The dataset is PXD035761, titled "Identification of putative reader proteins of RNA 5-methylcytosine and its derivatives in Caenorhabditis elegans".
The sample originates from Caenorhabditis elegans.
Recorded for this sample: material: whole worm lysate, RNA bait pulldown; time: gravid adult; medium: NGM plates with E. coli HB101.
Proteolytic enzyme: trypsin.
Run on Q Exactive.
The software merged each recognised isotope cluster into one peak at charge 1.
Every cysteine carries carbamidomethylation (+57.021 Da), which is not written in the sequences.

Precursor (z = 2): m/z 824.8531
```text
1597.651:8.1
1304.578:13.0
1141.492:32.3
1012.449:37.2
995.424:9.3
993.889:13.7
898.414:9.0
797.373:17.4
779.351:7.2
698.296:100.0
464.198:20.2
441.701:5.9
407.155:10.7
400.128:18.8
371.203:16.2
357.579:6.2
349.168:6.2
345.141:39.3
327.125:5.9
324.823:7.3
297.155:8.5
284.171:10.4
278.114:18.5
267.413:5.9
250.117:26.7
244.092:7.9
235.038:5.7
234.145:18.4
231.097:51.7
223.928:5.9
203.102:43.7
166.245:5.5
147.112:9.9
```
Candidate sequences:
1) TENYENTVSFDDSK (99%)
PTMs: none; Formula: C69H101N17O30; Calculated mass: 1647.6900 Da; Explained intensity: 80%; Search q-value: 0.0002; Taxon: Caenorhabditis elegans; Observed mass: 1647.692 Da
Labelled peaks:
mz,ion
147.11,y1
203.10,a2
231.10,b2
234.15,y2
244.09,internal EN
250.12,internal NY-CO
278.11,internal NY
327.13,b3-H2O
345.14,b3
349.17,y3
407.16,internal ENY
464.20,y4
698.30,y6
779.35,y7-H2O
797.37,y7
898.41,y8
995.42,y9-NH3
1012.45,y9
1141.49,y10
1304.58,y11